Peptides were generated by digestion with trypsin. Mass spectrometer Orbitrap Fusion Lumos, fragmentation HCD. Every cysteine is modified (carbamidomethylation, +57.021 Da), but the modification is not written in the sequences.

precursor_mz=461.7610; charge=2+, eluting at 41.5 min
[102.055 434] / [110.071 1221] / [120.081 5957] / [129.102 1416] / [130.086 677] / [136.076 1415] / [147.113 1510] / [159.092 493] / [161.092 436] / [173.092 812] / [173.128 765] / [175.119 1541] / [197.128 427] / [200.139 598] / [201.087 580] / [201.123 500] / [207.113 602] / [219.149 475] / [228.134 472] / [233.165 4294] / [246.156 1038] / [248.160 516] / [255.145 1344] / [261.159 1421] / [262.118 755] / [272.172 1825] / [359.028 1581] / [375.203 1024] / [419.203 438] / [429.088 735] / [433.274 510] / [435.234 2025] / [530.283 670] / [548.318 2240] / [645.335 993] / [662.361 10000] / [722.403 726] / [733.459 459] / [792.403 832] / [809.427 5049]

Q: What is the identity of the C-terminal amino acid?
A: Arginine (R).

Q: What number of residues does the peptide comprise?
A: The peptide is 7 residues long.

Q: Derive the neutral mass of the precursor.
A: 921.507 Da, obtained as 2 × (m/z − 1.00728).

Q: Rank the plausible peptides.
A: {"IFNLYPR": "99%"}

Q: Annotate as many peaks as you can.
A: 175.12 [y1], 272.17 [y2], 435.23 [y3], 548.32 [y4], 662.36 [y5], 809.43 [y6], 261.16 [b2], 375.20 [b3], 255.15 [y2-NH3], 645.34 [y5-NH3], 792.40 [y6-NH3], 233.17 [a2], 200.14 [internal-NL-CO], 228.13 [internal-NL], 262.12 [internal-FN], 120.08 [immonium F], 136.08 [immonium Y]

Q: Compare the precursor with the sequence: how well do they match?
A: m/z calculated: 461.7609. Resulting error: +0.2 ppm.

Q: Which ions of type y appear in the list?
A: y1, y2, y3, y4, y5 and y6.

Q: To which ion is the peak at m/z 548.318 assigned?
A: mz=548.318; ion=y4; description=the last 4 residues (LYPR), charge 1+